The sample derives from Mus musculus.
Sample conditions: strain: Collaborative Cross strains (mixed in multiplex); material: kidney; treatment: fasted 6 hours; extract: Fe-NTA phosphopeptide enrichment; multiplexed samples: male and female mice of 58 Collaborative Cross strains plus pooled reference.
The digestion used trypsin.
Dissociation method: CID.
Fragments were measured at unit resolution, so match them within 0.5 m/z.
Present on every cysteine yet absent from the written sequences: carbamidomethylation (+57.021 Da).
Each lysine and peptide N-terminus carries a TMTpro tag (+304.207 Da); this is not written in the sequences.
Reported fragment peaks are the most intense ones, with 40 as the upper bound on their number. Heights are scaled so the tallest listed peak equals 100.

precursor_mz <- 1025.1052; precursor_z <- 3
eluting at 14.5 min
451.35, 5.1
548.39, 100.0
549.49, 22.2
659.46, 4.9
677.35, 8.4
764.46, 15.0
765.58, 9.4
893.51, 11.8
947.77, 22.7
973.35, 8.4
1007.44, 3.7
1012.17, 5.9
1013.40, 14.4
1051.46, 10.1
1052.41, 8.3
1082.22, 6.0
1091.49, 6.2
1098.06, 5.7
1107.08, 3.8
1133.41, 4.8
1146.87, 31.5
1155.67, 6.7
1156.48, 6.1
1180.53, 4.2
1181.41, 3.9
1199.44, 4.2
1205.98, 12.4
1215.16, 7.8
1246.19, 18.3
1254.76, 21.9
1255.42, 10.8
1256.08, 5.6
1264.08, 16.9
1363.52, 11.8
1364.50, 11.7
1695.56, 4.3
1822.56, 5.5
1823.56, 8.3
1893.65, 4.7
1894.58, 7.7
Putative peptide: NES(+79.97)EECTEDTDQAEGTESEPK
ID confidence: very high
Lower-ranked matches: n/a
Molecular formula: C107[13C]14H192N27[15N]4O57PS | Calculated mass: 3072.2888 Da | Error: +1.6 ppm | Explained intensity: 68% | Bond coverage: 11 of 20 | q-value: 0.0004 | Protein's organism: Mus musculus | Neutral mass: 3072.294 Da | Order not fixed by the main ion series: N1-E5, T7-E8, D9-Q12, G15-T16
Labelled peaks: 548.39 y2, 1146.87 b17-H2O(2+), 947.77 b13(2+), 549.49 y2 iso1, 1254.76 y19-H2O(2+) or b19-H2O(2+), 764.46 y4, 893.51 y5, 1363.52 b8, 1364.50 b8 iso1, 1051.46 y16(2+) or y7, 765.58 y4 iso1, 973.35 b5, 677.35 y3, 1155.67 b17(2+), 1012.17 b14(2+), 1822.56 b12, 451.35 y1, 659.46 y3-H2O, 1133.41 b6, 1893.65 b13, 1199.44 b18(2+)